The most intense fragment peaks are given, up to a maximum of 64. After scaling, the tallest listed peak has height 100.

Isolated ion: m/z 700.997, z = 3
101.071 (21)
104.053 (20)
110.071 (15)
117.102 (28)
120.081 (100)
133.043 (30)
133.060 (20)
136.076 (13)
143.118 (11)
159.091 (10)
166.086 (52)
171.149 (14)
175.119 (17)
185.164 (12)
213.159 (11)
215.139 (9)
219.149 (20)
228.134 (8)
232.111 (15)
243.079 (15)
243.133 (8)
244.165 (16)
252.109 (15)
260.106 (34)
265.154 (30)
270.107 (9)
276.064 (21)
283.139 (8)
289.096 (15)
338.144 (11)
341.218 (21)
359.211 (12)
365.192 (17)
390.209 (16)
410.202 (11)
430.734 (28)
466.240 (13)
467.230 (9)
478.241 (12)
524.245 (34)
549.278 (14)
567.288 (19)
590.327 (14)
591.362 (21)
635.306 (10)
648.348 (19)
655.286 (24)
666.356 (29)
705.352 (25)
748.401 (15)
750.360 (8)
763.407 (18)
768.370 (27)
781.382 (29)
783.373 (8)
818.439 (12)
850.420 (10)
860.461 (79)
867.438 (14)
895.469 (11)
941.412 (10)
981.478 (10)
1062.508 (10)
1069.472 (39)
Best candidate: HNITTVDC[Carbamidomethyl]QPSGPAGGMLVF
Match probability: 99%
Calculated mass: 2099.9768 Da
Intensity explained: 39%
Cleavages seen: 10 of 19
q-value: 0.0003
Residues the ladder does not order: H1-N2, P10-L18
Peak assignments:
166.09	y1
265.15	y2
252.11	b2
365.19	b3
466.24	b4
567.29	b5
666.36	b6
781.38	b7
941.41	b8
1069.47	b9
549.28	b5-H2O
648.35	b6-H2O
283.14	int GPAG
410.20	int PSGPA
101.07	Imm-Q
104.05	Imm-M
110.07	Imm-H
120.08	Imm-F
133.04	Imm-C(cam)

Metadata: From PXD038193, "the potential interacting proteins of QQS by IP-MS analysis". The sample comes from Arabidopsis thaliana. The sample: material: anthers; time: flower stage 12-15; genotype: wild type; extract: anti-FLAG immunoprecipitation. Enzyme: trypsin. Instrument = LTQ; fragmentation = HCD.